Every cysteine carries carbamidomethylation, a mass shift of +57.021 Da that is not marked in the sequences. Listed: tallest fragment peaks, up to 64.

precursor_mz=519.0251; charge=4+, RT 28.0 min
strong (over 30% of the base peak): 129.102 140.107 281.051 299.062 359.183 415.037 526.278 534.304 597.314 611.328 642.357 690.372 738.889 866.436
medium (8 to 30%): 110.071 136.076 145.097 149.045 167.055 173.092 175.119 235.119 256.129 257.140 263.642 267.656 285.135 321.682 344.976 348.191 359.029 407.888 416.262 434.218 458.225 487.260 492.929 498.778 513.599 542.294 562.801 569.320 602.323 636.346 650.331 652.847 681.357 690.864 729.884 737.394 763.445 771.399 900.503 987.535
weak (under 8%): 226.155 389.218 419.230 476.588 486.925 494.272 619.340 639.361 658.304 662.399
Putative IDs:
- HFGK[Propionyl]APGTPHSHTKPYVR, 90%
Mods: propionylation on K4; Elemental formula: C95H141N29O24; Error: +0.4 ppm; Intensity explained: 43%; Bonds covered: 11 of 17; From protein: Large ribosomal subunit protein eL18 (RPL18, Q07020); Protein positions: 151-168; Order not shown by the fragments: H1-F2, G3-K4, P6-T8, P15-V17
Fragment assignments: 110.07 -> imm. H; 136.08 -> imm. Y; 175.12 -> y1; 226.16 -> internal KP; 235.12 -> internal PH; 256.13 -> internal PGT; 257.14 -> a2; 263.64 -> b4²⁺; 267.66 -> y4²⁺; 285.14 -> b2; 389.22 -> internal FGK[Propionyl]; 407.89 -> y10³⁺; 492.93 -> y13³⁺; 494.27 -> y8²⁺; 526.28 -> b4; 534.30 -> y4; 562.80 -> y9²⁺; 569.32 -> a5; 597.31 -> b5; 602.32 -> y10-H2O²⁺; 611.33 -> y10²⁺; 652.85 -> y11-H2O²⁺; 662.40 -> y5; 681.36 -> y12-H2O²⁺; 729.88 -> y13-H2O²⁺; 738.89 -> y13²⁺; 763.45 -> y6; 900.50 -> y7; 987.54 -> y8

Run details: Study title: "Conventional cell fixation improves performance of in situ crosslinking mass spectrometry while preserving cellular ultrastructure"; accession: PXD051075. Species in the dataset: Escherichia coli and Homo sapiens. Live, formaldehyde-fixed or fixed+permeabilized A549 cells labeled with 1 mM NHS ester for 30 min, Tris-quenched, formaldehyde reversed by boiling, SP3 cleanup, trypsin digest, C18 ZipTip; nanoLC C18 50 cm, Orbitrap Eclipse DDA stepped HCD. Enzyme: trypsin. MS2 spectra: HCD, acquired on Orbitrap Eclipse.